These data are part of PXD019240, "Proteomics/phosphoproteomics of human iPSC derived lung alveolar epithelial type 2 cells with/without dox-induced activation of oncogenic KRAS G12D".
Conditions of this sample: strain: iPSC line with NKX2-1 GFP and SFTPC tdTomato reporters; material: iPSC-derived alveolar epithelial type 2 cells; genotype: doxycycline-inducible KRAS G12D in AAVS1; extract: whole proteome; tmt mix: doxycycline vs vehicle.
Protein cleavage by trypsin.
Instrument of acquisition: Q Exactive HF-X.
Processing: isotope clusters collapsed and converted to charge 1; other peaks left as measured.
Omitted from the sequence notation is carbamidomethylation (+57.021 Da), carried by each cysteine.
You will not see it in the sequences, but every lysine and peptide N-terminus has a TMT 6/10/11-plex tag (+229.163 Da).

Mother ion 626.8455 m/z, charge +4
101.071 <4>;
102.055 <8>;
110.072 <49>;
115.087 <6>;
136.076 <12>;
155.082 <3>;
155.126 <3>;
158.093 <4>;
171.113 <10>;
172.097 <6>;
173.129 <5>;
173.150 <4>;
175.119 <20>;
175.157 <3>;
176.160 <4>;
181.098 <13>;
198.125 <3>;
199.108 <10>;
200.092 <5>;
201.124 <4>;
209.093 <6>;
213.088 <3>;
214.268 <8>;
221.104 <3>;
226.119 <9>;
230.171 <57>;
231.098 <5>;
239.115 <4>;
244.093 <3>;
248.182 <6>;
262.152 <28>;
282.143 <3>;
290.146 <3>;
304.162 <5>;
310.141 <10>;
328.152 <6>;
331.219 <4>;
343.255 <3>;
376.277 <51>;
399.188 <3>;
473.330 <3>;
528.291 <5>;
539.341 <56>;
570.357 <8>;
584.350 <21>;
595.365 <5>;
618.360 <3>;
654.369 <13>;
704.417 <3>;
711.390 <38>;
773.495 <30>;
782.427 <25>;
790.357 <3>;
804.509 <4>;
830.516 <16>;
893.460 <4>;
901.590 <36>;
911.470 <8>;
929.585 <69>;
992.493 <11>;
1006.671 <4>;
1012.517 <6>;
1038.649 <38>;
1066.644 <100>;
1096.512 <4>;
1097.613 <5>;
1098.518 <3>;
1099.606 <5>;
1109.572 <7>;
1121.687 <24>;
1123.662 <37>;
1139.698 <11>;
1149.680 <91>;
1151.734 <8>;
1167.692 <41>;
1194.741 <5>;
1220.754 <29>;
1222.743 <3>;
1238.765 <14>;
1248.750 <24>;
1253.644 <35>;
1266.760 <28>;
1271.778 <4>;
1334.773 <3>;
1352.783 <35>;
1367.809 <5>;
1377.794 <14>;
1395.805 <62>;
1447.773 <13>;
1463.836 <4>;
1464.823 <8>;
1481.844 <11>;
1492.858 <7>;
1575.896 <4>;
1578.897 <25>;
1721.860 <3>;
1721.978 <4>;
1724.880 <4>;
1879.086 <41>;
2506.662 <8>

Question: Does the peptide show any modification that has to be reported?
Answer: No reportable modification.

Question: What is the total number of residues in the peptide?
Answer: A total of 17 residues.

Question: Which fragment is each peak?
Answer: y1 +K 376.277; y2 +Y 539.341; y3 +D 654.369; y4 +G 711.390; y5 +A 782.427; y6 +E 911.470; y7 +T 1012.517; y8 +P 1109.572; b3 +KAD 773.495; b4 +G 830.516; b5 +V 929.585; b6 +H 1066.644; b7 +T 1167.692; b7^2+ 584.350; b8 +V 1266.760; b9 +E 1395.805; b10 +P 1492.858; y6-H2O 893.460; b7-H2O 1149.680; b8-H2O 1248.750; b9-H2O 1377.794; b11-H2O 1575.896; a5 901.590; a6 1038.649; a7 1139.698; a8 1238.765; a9 1367.809; int PT-CO 171.113; int TV-CO 173.129; int PT-H2O 181.098; int PT 199.108; int TV 201.124; int TE-H2O 213.088; int HT-H2O 221.104; int TE 231.098; int HT 239.115; int ADG 244.093; int EPT-H2O 310.141; int EPT 328.152; int PTEA 399.188; E immonium 102.055; H immonium 110.072; Y immonium 136.076; intact tag 230.171

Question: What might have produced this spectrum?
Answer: KADGVHTVEPTEAGDYK
Est. probability: 99%

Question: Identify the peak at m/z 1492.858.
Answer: That's b10 at m/z 1492.858, in other words the first 10 residues (KADGVHTVEP), charge 1+.

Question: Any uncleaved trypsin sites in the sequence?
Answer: Yes, 1: after K1.

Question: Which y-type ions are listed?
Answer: y1, y2, y3, y4, y5, y6, y7 and y8.